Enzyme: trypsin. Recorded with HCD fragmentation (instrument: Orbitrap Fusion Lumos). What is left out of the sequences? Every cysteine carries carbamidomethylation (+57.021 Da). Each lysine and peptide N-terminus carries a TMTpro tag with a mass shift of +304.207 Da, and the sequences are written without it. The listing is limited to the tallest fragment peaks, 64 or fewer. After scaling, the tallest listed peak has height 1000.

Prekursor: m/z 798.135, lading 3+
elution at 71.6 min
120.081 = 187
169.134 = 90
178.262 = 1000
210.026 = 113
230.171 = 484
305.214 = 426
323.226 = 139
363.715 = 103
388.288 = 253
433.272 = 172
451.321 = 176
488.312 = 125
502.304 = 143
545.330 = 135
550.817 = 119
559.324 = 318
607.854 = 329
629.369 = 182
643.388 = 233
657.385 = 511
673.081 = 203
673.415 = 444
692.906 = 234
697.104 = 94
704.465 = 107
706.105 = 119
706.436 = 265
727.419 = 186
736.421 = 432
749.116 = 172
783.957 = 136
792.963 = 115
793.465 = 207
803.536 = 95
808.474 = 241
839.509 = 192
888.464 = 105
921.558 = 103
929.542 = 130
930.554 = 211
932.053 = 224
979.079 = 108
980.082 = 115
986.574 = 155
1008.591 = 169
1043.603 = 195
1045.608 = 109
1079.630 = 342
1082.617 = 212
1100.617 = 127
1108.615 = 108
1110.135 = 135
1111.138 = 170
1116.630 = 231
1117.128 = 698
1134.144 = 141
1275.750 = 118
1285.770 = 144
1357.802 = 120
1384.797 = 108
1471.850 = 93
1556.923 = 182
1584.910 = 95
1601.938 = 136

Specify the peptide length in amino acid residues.
The peptide has 16 residues.

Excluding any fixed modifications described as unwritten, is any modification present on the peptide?
Negative.

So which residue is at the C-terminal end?
E = glutamate.

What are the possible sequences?
QGRPLFNPVASLKVEE
Estimated confidence: 0.99
Next best: -

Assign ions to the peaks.
  657.385 b9++
  736.421 b11++
  305.214 whole tag
  1079.630 y7
  607.854 b8++
  559.324 b7++
  808.474 y4
  692.906 b10++
  793.465 b12++ M+1
  839.509 b5-NH3
  120.081 immonium F
  727.419 b11-H2O++
  629.369 b3-NH3
  1556.923 a12
  433.272 b1
  1008.591 y6
  986.574 b6-NH3
  502.304 b6++
  783.957 b12-H2O++
  1100.617 b7-NH3
  550.817 b7-NH3++
  1275.750 y9
  792.963 b12++
  1384.797 b10
  704.465 int. ASLK
  363.715 b4-NH3++
  921.558 y5
  1584.910 b12
  1471.850 b11